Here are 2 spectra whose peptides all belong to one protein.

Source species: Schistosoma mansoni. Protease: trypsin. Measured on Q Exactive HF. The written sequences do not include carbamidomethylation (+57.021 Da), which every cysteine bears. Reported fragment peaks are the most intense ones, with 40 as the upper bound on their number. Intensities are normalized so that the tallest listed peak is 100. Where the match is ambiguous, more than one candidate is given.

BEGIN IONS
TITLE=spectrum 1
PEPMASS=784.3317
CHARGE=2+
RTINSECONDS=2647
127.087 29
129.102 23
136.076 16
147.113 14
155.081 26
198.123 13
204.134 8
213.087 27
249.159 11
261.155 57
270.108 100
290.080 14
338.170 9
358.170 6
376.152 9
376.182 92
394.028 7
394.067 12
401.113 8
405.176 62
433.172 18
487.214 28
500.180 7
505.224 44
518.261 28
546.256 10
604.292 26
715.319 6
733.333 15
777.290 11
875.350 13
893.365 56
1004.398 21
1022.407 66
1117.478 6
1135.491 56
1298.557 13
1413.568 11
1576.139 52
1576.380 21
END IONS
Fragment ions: 147.113 -> y1 +K | 204.134 -> y2 +G | 261.155 -> y3 +G | 376.182 -> y4 +N[Deamidated] | 505.224 -> y5 +E | 604.292 -> y6 +V | 733.333 -> y7 +E | 893.365 -> y8 +C | 1022.407 -> y9 +E | 1135.491 -> y10 +L | 1298.557 -> y11 +Y | 1413.568 -> y12 +D | 155.081 -> b2 +GP | 270.108 -> b3 +D | 433.172 -> b4 +Y | 546.256 -> b5 +L | 129.102 -> y1-H2O | 358.170 -> y4-H2O | 487.214 -> y5-H2O | 715.319 -> y7-H2O | 875.350 -> y8-H2O | 1004.398 -> y9-H2O | 1117.478 -> y10-H2O | 127.087 -> a2 | 405.176 -> a4 | 518.261 -> a5 | 213.087 -> internal PD | 290.080 -> internal EC | 376.152 -> internal PDY | 136.076 -> imm Y
Call: GPDYLECEVEN[Deamidated]GGK 99%

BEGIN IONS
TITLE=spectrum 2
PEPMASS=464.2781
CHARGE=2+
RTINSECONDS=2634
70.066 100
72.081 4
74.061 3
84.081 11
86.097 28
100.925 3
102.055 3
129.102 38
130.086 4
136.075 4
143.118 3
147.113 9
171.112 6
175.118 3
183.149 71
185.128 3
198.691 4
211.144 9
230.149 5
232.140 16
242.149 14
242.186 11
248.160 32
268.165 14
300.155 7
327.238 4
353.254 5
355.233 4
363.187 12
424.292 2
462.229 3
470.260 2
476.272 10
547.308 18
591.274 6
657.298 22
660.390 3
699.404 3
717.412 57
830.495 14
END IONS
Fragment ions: 147.113 -> y1 +K | 248.160 -> y2 +T | 363.187 -> y3 +D | 476.272 -> y4 +L | 547.308 -> y5 +A | 660.390 -> y6 +I | 717.412 -> y7 +G | 830.495 -> y8 +I | 211.144 -> b2 +PI | 268.165 -> b3 +G | 129.102 -> y1-H2O | 130.086 -> y1-NH3 | 230.149 -> y2-H2O | 699.404 -> y7-H2O | 183.149 -> a2 | 143.118 -> internal IG-CO | 171.112 -> internal IG | 185.128 -> internal IA | 242.149 -> internal GIA | 300.155 -> internal ALD | 355.233 -> internal IGIA | 70.066 -> imm P | 74.061 -> imm T | 84.081 -> imm K-NH3 | 86.097 -> imm L/I
Call: PIGIALDTK 99%

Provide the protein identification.
Pyruvate kinase (A0A3Q0KH21).

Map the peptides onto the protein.
PIGIALDTK (119-127), GPDYLECEVENGGK (201-214).

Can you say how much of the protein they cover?
Coverage: 23 of 561 residues, 4%.